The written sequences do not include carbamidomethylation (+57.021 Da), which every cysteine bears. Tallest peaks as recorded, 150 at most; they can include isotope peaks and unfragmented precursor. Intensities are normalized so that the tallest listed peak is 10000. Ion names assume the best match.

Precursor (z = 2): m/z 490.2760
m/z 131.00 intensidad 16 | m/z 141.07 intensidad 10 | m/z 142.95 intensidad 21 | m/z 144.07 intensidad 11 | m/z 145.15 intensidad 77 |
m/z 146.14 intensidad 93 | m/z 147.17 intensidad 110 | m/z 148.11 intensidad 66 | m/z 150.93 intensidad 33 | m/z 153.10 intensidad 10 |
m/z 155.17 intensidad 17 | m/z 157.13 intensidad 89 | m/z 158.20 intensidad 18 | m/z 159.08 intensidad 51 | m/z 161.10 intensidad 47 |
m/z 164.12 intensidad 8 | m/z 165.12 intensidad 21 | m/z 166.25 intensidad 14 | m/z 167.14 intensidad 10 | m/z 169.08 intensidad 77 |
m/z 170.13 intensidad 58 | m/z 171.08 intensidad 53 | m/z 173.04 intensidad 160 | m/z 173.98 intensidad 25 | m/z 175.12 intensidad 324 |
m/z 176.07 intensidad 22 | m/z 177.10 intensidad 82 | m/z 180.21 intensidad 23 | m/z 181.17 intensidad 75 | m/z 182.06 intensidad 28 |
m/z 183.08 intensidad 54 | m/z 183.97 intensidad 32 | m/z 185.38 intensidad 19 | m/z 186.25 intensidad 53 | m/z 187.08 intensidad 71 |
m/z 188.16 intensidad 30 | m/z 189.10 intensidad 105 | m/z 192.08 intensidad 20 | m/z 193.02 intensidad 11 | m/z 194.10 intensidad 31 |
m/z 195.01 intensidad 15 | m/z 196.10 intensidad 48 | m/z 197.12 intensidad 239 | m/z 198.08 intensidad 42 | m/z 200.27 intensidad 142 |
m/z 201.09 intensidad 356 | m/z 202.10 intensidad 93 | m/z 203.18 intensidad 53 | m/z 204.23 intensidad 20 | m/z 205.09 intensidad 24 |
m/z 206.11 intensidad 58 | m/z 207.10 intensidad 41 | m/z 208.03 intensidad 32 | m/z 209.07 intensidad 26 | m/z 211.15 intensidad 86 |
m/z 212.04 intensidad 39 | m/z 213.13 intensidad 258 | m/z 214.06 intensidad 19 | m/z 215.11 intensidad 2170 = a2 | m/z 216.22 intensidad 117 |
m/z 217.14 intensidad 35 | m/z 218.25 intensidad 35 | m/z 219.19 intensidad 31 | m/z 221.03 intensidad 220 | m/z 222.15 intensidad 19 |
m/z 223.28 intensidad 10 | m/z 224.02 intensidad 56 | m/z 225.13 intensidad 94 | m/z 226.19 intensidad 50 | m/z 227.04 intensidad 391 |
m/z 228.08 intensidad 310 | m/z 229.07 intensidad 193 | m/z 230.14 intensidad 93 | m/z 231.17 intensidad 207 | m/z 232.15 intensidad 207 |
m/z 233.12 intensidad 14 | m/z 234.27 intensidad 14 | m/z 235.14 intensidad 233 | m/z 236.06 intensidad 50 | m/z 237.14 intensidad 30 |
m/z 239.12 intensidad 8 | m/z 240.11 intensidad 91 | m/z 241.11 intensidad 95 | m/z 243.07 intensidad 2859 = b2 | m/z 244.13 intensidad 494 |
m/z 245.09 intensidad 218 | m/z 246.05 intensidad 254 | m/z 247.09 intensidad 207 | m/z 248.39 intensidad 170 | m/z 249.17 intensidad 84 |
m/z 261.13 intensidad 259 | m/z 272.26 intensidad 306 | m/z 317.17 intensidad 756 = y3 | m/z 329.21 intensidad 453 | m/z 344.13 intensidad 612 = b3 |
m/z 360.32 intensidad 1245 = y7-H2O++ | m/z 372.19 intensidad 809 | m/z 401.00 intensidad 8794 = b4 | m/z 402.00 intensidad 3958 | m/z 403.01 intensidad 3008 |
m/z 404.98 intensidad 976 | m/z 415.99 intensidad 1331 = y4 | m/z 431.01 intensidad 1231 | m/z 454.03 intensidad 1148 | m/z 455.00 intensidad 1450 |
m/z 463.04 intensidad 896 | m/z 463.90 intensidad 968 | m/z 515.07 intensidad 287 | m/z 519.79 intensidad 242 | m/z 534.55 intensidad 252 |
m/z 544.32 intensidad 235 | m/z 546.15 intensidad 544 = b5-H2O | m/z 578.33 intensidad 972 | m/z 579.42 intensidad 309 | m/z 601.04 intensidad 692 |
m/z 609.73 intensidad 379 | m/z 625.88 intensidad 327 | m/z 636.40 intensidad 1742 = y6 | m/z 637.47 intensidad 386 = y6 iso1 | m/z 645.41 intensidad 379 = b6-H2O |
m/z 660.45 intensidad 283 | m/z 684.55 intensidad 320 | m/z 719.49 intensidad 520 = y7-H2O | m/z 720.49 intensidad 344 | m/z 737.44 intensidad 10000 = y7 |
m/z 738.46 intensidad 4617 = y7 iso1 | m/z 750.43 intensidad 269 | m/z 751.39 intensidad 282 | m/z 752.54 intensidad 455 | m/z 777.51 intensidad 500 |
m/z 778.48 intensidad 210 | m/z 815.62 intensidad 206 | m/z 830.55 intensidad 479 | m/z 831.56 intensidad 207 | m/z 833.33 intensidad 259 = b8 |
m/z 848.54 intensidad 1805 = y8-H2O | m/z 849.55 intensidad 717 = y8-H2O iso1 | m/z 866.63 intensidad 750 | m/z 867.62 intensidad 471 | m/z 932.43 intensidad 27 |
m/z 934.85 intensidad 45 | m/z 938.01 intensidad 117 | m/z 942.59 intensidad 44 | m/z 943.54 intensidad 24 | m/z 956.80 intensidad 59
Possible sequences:
  LETGYVGLK, likely, 70%
  IETGYVGLK, unlikely, 25%
The sequence fits with Ile and with Leu.
Measured neutral mass: 978.537 Da

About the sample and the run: Biological source: Populus tremula x Populus alba. Sample conditions: strain: INRA 717-1B4; material: leaf; extract: chitin bead affinity pull-down, SDS-PAGE gel slice in-gel tryptic digest. Peptides were produced with trypsin as the protease. Analysis was carried out on LTQ Orbitrap Velos. MS2 resolution: low (0.5 m/z tolerance).